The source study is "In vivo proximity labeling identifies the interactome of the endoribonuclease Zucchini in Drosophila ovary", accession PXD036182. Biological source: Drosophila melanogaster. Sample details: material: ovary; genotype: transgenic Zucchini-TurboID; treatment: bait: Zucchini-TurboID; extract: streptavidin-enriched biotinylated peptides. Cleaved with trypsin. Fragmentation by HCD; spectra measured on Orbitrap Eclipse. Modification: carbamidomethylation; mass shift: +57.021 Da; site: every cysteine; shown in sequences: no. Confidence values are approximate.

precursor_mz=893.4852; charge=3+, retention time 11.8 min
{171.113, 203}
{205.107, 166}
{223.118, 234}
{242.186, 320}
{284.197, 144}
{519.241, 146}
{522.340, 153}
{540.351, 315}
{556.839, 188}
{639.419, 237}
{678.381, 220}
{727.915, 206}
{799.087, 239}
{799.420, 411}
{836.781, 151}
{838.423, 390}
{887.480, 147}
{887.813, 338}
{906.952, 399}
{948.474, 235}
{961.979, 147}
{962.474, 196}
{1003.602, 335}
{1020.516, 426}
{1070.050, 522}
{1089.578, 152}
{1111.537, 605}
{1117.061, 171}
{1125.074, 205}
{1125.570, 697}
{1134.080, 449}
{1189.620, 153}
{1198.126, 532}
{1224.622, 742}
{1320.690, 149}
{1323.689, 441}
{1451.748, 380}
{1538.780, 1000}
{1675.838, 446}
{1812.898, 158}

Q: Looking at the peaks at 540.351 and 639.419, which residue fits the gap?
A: The separation is 99.068, consistent with valine (V) at residue mass 99.068.

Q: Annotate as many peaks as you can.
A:
mz,ion
519.241,y5
948.474,y9
1111.537,y10
1224.622,y11
1323.689,y12
1451.748,y13
1538.780,y14
1675.838,y15
838.423,y15++
1812.898,y16
906.952,y16++
1020.516,y18++
1070.050,y19++
1134.080,y20++
1198.126,y21++
799.087,y21+++
836.781,y22+++
171.113,b2
284.197,b3
540.351,b5
639.419,b6
1003.602,b9
678.381,b12++
727.915,b13++
961.979,y17-H2O++
962.474,y17-NH3++
1125.074,y20-H2O++
1125.570,y20-NH3++
1189.620,y21-NH3++
522.340,b5-H2O
887.480,precursor-H2O+++
887.813,precursor-NH3+++
242.186,internal IK
799.420,y21+++ isotope

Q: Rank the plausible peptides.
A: GLIKQVVQHHSQVIYTRATKGDEA, probability 99%